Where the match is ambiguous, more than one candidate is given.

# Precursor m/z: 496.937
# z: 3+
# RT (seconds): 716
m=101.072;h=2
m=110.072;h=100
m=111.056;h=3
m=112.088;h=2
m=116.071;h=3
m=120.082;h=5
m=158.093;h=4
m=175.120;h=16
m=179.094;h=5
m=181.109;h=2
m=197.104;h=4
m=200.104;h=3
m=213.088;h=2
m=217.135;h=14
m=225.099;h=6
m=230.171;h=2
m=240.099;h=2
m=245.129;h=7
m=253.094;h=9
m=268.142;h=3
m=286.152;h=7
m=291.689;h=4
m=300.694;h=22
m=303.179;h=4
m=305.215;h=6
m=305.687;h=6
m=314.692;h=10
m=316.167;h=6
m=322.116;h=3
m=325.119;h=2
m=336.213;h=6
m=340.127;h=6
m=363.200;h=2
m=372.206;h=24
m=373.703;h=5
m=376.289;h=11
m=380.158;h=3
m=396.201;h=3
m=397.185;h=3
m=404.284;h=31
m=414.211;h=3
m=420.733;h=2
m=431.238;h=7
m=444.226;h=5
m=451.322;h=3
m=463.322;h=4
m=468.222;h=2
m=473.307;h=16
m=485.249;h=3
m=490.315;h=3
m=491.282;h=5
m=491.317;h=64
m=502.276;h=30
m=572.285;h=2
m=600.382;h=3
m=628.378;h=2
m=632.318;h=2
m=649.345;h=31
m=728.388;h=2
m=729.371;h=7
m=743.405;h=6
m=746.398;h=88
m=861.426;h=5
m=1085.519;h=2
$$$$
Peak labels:
y1 +R 175.120
y2 +Q 303.179
y3 +Q 431.238
y4 +A 502.276
y5 +F 649.345
y6 +P 746.398
y6 2+ 373.703
y7 +D 861.426
y9 +SH 1085.519
b1 +[TMTpro]-V 404.284
b2 +S 491.317
b3 +H 628.378
b3 2+ 314.692
b4 +D 743.405
b4 2+ 372.206
b5 2+ +P 420.733
y1-NH3 158.093
y2-NH3 286.152
y3-NH3 414.211
y4-NH3 485.249
y5-NH3 632.318
y6-NH3 729.371
b2-H2O 473.307
b3-H2O 2+ 305.687
b4-H2O 2+ 363.200
a1 376.289
a2 463.322
a3 600.382
int(SH-CO) 197.104
int(AQ) 200.104
int(DP) 213.088
int(PF-CO) 217.135
int(SH) 225.099
int(PF) 245.129
int(HD) 253.094
int(PFA) 316.167
int(SHD-H2O) 322.116
int(SHD) 340.127
int(PFAQ) 444.226
int(PFAQQ) 572.285
imm. Q 101.072
imm. H 110.072
imm. R-NH3 112.088
imm. F 120.082
intact tag 305.215
Interpretation: [TMTpro]-VSHDPFAQQR
Chance of being right: 99%
Alternative assignments: n/a
Calculated mass: 1487.7806 Da
Share of listed intensity explained: 88%
Backbone bonds with an ion: 9 of 9
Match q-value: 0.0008
Observed mass: 1487.789 Da
Residues the ladder does not order: none

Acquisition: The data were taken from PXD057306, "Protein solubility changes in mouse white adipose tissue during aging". organism=Mus musculus. The study examines how protein solubility (the insoluble proteome) changes in mouse white adipose tissue with aging. Soluble and insoluble tissue fractions were labeled with 18-plex TMT, pooled into one mix, and analyzed as a series of basic pH reverse phase fractions. Experimental condition: run type: fraction series; material: white adipose tissue; fraction: basic pH reverse phase fraction 26. Digestion enzyme: trypsin. Which instrument and fragmentation? Q Exactive HF and HCD.